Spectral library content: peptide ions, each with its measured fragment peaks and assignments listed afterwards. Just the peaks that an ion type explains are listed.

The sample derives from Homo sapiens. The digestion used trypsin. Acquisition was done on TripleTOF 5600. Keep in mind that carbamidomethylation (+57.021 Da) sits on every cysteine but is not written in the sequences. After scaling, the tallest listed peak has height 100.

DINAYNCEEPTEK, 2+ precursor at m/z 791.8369
86.097 (int. 4) <immonium L/I>
87.056 (int. 4) <immonium N>
136.074 (int. 8) <immonium Y>
147.113 (int. 4) <y1+>
158.092 (int. 8) <int. NA-CO>
186.087 (int. 10) <int. NA>
201.124 (int. 82) <a2+>
229.119 (int. 28) <b2+>
258.147 (int. 9) <y2-H2O+>
275.080 (int. 7) <int. NC>
276.155 (int. 10) <y2+>
278.117 (int. 4) <int. YN>
343.163 (int. 54) <b3+>
377.205 (int. 12) <y3+>
386.204 (int. 6) <a4+>
414.201 (int. 26) <b4+>
456.247 (int. 20) <y4-H2O+>
474.257 (int. 100) <y4+>
533.170 (int. 6) <int. NCEE>
577.255 (int. 4) <b5+>
585.290 (int. 13) <y5-H2O+>
603.305 (int. 11) <y5+>
714.337 (int. 6) <y6-H2O+>
732.349 (int. 7) <y6+>
892.366 (int. 17) <y7+>
989.403 (int. 6) <y8-NH3+>
1006.423 (int. 72) <y8+>
1152.438 (int. 5) <y9-NH3+>
1169.494 (int. 35) <y9+>
1240.529 (int. 14) <y10+>
1354.565 (int. 12) <y11+>
Confidence: 99%

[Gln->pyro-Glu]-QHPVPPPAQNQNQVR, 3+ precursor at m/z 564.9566
101.072 (int. 12) <immonium Q>
175.116 (int. 11) <y1+>
249.101 (int. 38) <b2+>
274.190 (int. 11) <y2+>
320.170 (int. 32) <b6++>
363.205 (int. 33) <int. PPPA>
368.694 (int. 11) <b7++>
402.250 (int. 17) <y3+>
404.211 (int. 10) <b8++>
417.228 (int. 33) <a4+>
445.219 (int. 100) <b4+>
491.263 (int. 19) <int. PPPAQ>
516.267 (int. 18) <b10-H2O++>
516.288 (int. 42) <y4+>
542.274 (int. 73) <b5+>
611.335 (int. 12) <a6+>
624.828 (int. 13) <y11++>
627.313 (int. 12) <y5-NH3+>
639.316 (int. 17) <b6+>
644.356 (int. 16) <y5+>
758.397 (int. 81) <y6+>
807.418 (int. 39) <b8+>
869.427 (int. 29) <y7-NH3+>
940.471 (int. 16) <y8-NH3+>
957.486 (int. 15) <y8+>
1054.553 (int. 10) <y9+>
Confidence: 99%

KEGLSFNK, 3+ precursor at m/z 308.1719
84.082 (int. 25) <immonium K-NH3>
86.098 (int. 19) <immonium L/I>
120.082 (int. 17) <immonium F>
129.103 (int. 13) <y1-H2O+>
130.088 (int. 4) <y1-NH3+>
147.110 (int. 11) <y1+>
204.617 (int. 10) <y3++>
239.128 (int. 4) <y4-H2O++>
240.135 (int. 7) <b2-H2O+>
241.117 (int. 6) <b2-NH3+>
244.129 (int. 12) <y2-NH3+>
248.133 (int. 26) <y4++>
258.147 (int. 21) <b2+>
261.158 (int. 38) <y2+>
287.172 (int. 3) <a3+>
297.162 (int. 13) <b3-H2O+>
298.139 (int. 9) <b3-NH3+>
302.170 (int. 31) <precursor-H2O+++>
315.168 (int. 68) <b3+>
390.212 (int. 3) <y3-H2O+>
391.194 (int. 4) <y3-NH3+>
408.224 (int. 83) <y3+>
411.230 (int. 6) <b4-NH3+>
428.252 (int. 57) <b4+>
477.244 (int. 13) <y4-H2O+>
495.257 (int. 100) <y4+>
497.279 (int. 5) <b5-H2O+>
515.291 (int. 21) <b5+>
Confidence: 99%